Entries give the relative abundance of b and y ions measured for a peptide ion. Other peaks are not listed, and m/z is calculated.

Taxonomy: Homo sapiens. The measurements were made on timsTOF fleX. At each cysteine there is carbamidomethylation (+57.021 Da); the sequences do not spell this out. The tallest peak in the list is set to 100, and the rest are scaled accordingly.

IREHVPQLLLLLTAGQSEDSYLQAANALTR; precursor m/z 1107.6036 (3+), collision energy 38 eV
366.71 86 b6(2+)
460.29 56 y4
487.28 96 b8(2+)
543.82 74 b9(2+)
574.33 35 y5
635.36 67 b5
656.91 100 b11(2+)
716.40 67 y7
769.88 81 y14(2+)
844.46 55 y8
892.03 65 b16(2+)
948.46 63 y18(2+)
957.55 44 y9
1120.61 63 y10
1343.72 39 y25(2+)

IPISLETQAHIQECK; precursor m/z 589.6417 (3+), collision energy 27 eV
307.14 29 y2
622.29 38 y10(2+)
677.33 42 y5
678.83 73 y11(2+)
722.35 25 y12(2+)
778.89 30 y13(2+)
810.91 48 b14(2+)
827.42 100 y14(2+)

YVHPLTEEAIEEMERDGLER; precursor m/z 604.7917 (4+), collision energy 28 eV
373.20 21 y6(2+)
474.27 52 y4
485.24 9 b8(2+)
503.24 87 y8(2+)
567.76 89 y9(2+)
577.30 75 b10(2+)
589.29 65 y5
610.33 60 b5
632.29 77 y10(2+)
688.83 100 y11(2+)
711.38 23 b6
724.35 74 y12(2+)
840.43 50 b7
969.47 36 b8
1040.50 48 b9

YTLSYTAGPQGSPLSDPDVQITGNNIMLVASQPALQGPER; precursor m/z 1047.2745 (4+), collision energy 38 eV
401.21 47 y3
434.24 54 y8(2+)
458.24 47 y4
498.27 92 y9(2+)
541.78 100 y10(2+)
577.30 56 y11(2+)
586.29 39 y5
628.30 49 b5
683.38 89 y13(2+)
699.38 45 y6
729.35 53 b6
770.42 11 y7
800.38 23 b7
857.40 68 b8
867.47 82 y8
947.99 80 y18(2+)
995.53 32 y9
998.52 20 y19(2+)
1055.06 46 y20(2+)
1082.52 43 b10
1082.56 40 y10
1119.09 47 y21(2+)
1139.54 48 b11
1153.60 85 y11
1226.14 50 y23(2+)
1226.57 35 b12
1252.66 8 y12
1274.66 58 y24(2+)
1365.75 53 y13
1375.69 25 y26(2+)
1436.71 34 b14
1523.74 8 b15

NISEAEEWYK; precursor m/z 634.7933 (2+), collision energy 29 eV
228.13 8 b2
310.18 3 y2
315.17 5 b3
444.21 5 b4
496.26 6 y3
515.25 4 b5
625.30 12 y4
644.29 8 b6
754.34 15 y5
773.33 5 b7
825.38 29 y6
954.42 14 y7
959.41 2 b8
1041.45 100 y8
1122.47 4 b9
1154.54 2 y9

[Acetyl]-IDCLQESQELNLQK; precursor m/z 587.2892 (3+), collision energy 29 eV
431.16 75 b3
544.24 9 b4
665.35 100 y11(2+)
744.43 39 y6

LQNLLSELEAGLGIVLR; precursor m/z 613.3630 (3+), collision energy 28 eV
557.38 25 y5
669.39 32 b6
670.46 40 y6
798.97 100 y15(2+)
863.00 37 y16(2+)
1168.62 12 b11

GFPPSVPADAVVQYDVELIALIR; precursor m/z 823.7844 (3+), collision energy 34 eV
401.29 73 y3
472.32 61 y4
585.30 69 b6
585.41 67 y5
666.88 93 y11(2+)
698.49 50 y6
753.39 31 b8
765.95 100 y13(2+)
827.53 79 y7
868.42 85 b9
926.60 51 y8
939.46 50 b10
1038.53 48 b11
1041.63 70 y9
1084.60 70 y20(2+)
1133.13 32 y21(2+)
1137.59 77 b12
1204.69 75 y10
1206.66 31 y22(2+)
1265.65 80 b13
1332.75 27 y11